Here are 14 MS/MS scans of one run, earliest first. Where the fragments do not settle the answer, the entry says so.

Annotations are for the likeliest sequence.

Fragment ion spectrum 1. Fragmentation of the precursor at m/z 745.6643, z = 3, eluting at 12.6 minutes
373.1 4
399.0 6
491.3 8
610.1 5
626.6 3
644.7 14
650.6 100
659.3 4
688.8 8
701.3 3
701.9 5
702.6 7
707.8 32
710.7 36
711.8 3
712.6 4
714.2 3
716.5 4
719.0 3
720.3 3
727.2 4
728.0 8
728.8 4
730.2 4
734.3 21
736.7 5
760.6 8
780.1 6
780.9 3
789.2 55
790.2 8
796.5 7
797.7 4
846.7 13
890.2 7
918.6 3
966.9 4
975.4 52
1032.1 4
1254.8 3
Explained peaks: 491.3 = y9++, 644.7 = b20+++ or y19-H2O+++, 650.6 = y19+++, 659.3 = b7, 720.3 = b15++, 760.6 = y14++, 789.2 = y15++, 846.7 = y16++, 890.2 = y17++, 918.6 = y18++, 975.4 = y19++, 1032.1 = y20++
Best hit: DGNP[+15.9949]GSDGPP[+15.9949]GRDGQP[+15.9949]GHKGER, probability 40%

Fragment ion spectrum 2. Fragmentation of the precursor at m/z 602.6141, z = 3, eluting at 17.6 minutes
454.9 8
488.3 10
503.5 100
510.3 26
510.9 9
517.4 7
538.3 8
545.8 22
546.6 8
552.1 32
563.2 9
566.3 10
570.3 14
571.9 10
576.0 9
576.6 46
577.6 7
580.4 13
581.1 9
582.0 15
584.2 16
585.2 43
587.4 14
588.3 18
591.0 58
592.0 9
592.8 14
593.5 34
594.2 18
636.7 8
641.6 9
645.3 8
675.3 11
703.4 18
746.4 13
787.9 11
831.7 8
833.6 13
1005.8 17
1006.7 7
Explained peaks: 488.3 = b9++, 517.4 = y4, 552.1 = b10++, 566.3 = y10++, 570.3 = y5-H2O, 588.3 = y5, 645.3 = b12++, 675.3 = b6, 703.4 = y6, 746.4 = b7, 787.9 = y14++
Best hit: [+57.0215]-SSSRAEANDQDAIQEK, probability 65%

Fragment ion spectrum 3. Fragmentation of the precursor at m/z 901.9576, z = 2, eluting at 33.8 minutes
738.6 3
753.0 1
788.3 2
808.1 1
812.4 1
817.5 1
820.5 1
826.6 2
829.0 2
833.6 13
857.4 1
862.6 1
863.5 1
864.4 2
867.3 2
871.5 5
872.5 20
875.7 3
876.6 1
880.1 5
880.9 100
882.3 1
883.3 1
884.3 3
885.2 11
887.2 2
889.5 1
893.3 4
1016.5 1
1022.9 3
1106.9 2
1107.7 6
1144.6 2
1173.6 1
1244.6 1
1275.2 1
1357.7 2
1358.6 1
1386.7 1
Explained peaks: 1357.7 = b11, 1358.6 = b11 M+1
Best hit: C[+57.0215]KQLEEEQQALQK[+43.0058]K, probability 35%

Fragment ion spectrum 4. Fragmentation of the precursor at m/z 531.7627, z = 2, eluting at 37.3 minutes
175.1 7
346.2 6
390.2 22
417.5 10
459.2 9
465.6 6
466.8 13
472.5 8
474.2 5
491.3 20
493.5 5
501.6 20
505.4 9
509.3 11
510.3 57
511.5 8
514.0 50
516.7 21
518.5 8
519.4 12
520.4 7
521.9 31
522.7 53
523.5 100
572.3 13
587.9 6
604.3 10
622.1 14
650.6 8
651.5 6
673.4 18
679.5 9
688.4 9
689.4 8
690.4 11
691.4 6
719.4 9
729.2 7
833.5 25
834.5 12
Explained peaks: 175.1 = y1, 390.2 = y3, 417.5 = y7++, 459.2 = b4, 466.8 = y8++, 474.2 = y4-NH3, 491.3 = y4, 522.7 = parent-H2O++, 572.3 = b5, 604.3 = y5, 673.4 = b6, 719.4 = y6, 833.5 = y7, 834.5 = y7 M+1
Best hit: [+43.0058]-SVNDLTSQR, probability 90%
Calculated mass: 1061.5102 Da
Order not fixed by the main ion series: S7-Q8

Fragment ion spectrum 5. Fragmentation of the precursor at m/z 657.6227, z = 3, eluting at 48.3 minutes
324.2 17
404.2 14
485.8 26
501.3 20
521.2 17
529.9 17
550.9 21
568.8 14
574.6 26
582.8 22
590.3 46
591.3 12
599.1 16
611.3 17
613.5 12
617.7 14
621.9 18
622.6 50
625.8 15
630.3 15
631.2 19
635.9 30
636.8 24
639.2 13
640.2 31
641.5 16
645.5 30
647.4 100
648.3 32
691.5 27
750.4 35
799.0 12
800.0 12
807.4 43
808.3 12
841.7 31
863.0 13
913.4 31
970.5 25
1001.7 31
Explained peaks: nothing assigned
Best hit: unassigned

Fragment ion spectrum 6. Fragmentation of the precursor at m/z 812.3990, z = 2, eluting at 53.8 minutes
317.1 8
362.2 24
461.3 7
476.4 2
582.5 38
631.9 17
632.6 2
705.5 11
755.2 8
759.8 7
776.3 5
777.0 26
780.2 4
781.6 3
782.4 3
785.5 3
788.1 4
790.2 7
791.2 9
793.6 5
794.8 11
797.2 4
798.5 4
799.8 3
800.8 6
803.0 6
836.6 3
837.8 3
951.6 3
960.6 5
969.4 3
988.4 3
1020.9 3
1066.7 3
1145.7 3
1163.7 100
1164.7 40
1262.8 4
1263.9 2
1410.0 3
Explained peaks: 362.2 = b3, 461.3 = b4, 476.4 = y7++, 582.5 = y9++, 631.9 = y10++, 705.5 = y11++, 755.2 = y12++, 836.6 = y6, 951.6 = y7, 1066.7 = y8, 1145.7 = y9-H2O, 1163.7 = y9, 1164.7 = y9 M+1, 1262.8 = y10, 1263.9 = y10 M+1
Best hit: DVFVPDDK[+57.0215]EEFVK, probability 30%; alternatively DVFVPDDKE[+57.0215]EFVK, probability 20%; alternatively DVFVPDDKEE[+57.0215]FVK, probability 20%
These differ only in where the modification sits.

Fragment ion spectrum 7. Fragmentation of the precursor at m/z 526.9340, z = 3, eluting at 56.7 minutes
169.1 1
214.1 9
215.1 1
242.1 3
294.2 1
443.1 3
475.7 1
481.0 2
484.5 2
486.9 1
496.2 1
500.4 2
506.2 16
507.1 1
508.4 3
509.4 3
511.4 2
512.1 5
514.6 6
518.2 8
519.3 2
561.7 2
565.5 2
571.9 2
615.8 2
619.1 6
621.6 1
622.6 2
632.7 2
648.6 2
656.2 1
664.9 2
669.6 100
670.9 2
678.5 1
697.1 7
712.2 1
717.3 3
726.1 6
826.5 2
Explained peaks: 214.1 = a2, 242.1 = b2, 500.4 = y4-NH3, 619.1 = y11++, 669.6 = y12++, 726.1 = y13++
Best hit: [+57.0215]-AITDAAMMAEELKK, probability 35%

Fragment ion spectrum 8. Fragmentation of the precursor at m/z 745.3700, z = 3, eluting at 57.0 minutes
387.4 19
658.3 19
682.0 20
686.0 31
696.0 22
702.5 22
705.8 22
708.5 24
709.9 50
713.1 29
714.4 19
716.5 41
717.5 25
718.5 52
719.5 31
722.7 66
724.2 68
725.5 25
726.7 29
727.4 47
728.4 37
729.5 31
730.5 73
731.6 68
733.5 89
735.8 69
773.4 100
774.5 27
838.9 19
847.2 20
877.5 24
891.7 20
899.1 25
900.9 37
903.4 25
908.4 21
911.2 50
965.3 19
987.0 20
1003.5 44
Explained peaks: 387.4 = y6++, 658.3 = y11++ or y5-H2O, 682.0 = b11++, 702.5 = y17+++, 773.4 = y6, 774.5 = y6 M+1, 900.9 = b15++, 1003.5 = y16++
Best hit: EVC[+57.0215]LKC[+57.0215]EISENVPGK[+57.0215]WTK, probability 30%

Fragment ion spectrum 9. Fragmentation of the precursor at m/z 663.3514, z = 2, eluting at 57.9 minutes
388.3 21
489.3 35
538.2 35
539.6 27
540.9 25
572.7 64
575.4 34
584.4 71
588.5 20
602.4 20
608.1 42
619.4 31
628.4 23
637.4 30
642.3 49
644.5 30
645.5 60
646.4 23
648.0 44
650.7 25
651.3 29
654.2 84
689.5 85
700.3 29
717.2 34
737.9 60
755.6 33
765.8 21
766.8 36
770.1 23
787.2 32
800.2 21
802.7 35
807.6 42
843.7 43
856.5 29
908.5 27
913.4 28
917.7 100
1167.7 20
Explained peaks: 388.3 = y3, 489.3 = y4, 540.9 = y9++, 584.4 = y10++, 602.4 = y5, 619.4 = b6-H2O, 637.4 = b6, 654.2 = parent-H2O++, 689.5 = y6, 802.7 = y7, 917.7 = y8, 1167.7 = y10
Best hit: SASYN[+0.9840]LSLTLQK, probability 99%
Calculated mass: 1324.6874 Da
Order not fixed by the main ion series: S1-A2, L10-K12

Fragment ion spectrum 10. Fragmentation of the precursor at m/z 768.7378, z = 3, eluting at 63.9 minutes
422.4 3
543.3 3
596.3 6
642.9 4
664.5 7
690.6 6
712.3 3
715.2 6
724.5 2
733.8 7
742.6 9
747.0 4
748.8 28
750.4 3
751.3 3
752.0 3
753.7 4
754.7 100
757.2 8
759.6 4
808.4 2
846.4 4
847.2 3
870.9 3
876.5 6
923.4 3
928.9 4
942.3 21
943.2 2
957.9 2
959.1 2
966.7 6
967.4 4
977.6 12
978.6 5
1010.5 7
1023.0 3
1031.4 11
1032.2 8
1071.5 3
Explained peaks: 543.3 = y5, 690.6 = y6, 712.3 = b6, 748.8 = y13++, 876.5 = y8, 966.7 = b17++, 977.6 = y9, 978.6 = y9 M+1, 1031.4 = b18++ or y18++, 1071.5 = b9
Best hit: IEAQNRPFDAK[+57.0215]TSVFVAEPK, probability 20%; alternatively [+57.0215]-IEAQNRPFDAKTSVFVAEPK, probability 10%
These differ only in where the modification sits.

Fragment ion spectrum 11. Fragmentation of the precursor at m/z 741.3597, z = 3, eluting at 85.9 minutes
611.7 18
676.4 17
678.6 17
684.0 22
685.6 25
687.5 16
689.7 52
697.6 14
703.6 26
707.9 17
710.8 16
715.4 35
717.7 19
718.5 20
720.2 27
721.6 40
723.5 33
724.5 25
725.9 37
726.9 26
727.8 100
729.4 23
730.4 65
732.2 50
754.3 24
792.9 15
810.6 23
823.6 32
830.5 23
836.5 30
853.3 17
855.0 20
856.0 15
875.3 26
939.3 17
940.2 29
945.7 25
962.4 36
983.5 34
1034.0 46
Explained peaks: 685.6 = y11++, 689.7 = y17+++, 718.5 = y6, 754.3 = y12++, 810.6 = y13++, 853.3 = b7, 875.3 = y14++, 945.7 = b15++
Best hit: [+43.0058]-ITSEELHYFVQNHFTSAR, probability 35%

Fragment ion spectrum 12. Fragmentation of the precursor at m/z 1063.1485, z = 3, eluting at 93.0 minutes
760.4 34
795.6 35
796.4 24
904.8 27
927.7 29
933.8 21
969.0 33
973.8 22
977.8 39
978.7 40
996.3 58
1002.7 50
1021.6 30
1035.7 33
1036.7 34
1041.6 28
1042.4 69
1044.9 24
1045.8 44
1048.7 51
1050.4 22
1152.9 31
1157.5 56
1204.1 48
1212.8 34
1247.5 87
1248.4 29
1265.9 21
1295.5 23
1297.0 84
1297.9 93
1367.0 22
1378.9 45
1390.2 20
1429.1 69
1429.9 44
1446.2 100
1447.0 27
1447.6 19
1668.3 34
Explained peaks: 795.6 = y15++, 904.8 = y17++, 1247.5 = y22++, 1297.0 = y23++
Best hit: AIM[+15.9949]TYVSC[+47.9847]FYHAFAGAEQAETAANRIC[+57.0215]K, probability 35%

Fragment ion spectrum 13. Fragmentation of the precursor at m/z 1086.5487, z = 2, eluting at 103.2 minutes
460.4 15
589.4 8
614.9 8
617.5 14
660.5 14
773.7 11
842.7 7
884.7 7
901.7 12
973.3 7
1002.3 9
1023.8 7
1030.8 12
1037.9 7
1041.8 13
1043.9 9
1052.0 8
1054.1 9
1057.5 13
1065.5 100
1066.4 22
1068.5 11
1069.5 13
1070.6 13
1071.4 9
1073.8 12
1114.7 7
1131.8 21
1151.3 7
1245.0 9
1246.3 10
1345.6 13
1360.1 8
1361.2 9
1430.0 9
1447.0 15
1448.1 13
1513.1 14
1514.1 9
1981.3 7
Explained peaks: 460.4 = y4, 589.4 = y5, 660.5 = y6, 773.7 = y7, 884.7 = y8-NH3, 901.7 = y8, 973.3 = y17++, 1023.8 = b9-H2O, 1030.8 = y9, 1041.8 = b9, 1131.8 = y10, 1245.0 = y11, 1360.1 = y12, 1430.0 = y13-NH3, 1447.0 = y13, 1448.1 = y13 M+1, 1513.1 = b13, 1514.1 = b13 M+1, 1981.3 = b18-NH3
Best hit: NLQQEISDLTEQIAEGGK[+43.0058]R, probability 90%
Calculated mass: 2171.0818 Da
Order not fixed by the main ion series: N1-L2, Q3-I6, G16-R19

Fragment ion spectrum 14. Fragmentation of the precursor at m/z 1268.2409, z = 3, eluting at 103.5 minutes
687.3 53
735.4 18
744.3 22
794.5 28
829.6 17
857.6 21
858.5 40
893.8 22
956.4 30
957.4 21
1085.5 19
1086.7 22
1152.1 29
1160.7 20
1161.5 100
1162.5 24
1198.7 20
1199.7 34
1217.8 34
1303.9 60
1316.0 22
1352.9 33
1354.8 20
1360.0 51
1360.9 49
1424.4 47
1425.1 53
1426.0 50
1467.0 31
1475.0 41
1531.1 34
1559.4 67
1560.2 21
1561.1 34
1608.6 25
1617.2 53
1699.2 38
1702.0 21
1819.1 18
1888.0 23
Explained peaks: 687.3 = b5, 744.3 = b6, 794.5 = y7, 956.4 = b8, 957.4 = b8 M+1, 1085.5 = b9, 1160.7 = y20++, 1198.7 = b10, 1360.0 = y24++, 1424.4 = y25++, 1702.0 = y15
Best hit: C[+39.9949]HQYDGLVELATIC[+57.0215]ALC[+57.0215]NDSALDYNEAKGVYEK, probability 35%

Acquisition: Sample species: Mus musculus. Sample conditions: strain: C57BL/6J; material: soleus muscle; treatment: hindlimb unloading. The digestion used trypsin. The instrument was LTQ Orbitrap Elite. Fragments were measured at unit resolution, so match them within 0.5 m/z.